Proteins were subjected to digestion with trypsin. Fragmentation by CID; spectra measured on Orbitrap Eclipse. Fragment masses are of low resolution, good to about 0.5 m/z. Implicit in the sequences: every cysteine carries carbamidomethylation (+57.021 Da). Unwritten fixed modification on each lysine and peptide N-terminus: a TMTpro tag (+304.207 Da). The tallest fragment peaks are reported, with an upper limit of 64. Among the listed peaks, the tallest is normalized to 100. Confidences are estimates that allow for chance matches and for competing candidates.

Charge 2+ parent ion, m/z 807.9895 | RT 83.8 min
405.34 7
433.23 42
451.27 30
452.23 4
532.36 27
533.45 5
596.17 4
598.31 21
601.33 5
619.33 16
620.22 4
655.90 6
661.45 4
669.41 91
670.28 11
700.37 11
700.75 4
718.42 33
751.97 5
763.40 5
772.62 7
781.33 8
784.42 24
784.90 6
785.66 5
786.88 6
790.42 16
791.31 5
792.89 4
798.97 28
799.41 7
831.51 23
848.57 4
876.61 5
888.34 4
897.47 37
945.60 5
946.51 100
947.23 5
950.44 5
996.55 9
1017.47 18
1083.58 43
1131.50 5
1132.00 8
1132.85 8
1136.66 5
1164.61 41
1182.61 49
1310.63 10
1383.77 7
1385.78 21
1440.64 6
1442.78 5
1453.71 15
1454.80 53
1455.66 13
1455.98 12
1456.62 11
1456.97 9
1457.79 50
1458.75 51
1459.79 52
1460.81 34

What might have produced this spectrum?
QVSVLDAFK
ID confidence: confident
Competing matches: nothing close

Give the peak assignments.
{"451.27": "y1", "598.31": "y2", "669.41": "y3", "784.42": "y4", "897.47": "y5", "996.55": "y6", "1083.58": "y7", "1182.61": "y8", "433.23": "b1", "532.36": "b2", "619.33": "b3", "718.42": "b4", "831.51": "b5", "946.51": "b6", "1017.47": "b7", "1164.61": "b8", "601.33": "b3-H2O", "700.37": "b4-H2O", "405.34": "a1", "1136.66": "a8", "798.97": "precursor-H2O++", "452.23": "y1 isotope", "533.45": "b2 isotope", "620.22": "b3 isotope", "670.28": "y3 isotope"}

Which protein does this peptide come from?
Cell division protein FtsZ (ftsZ, A0A291Q5K3), residues 173 to 181.

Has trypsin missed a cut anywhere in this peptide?
No missed sites.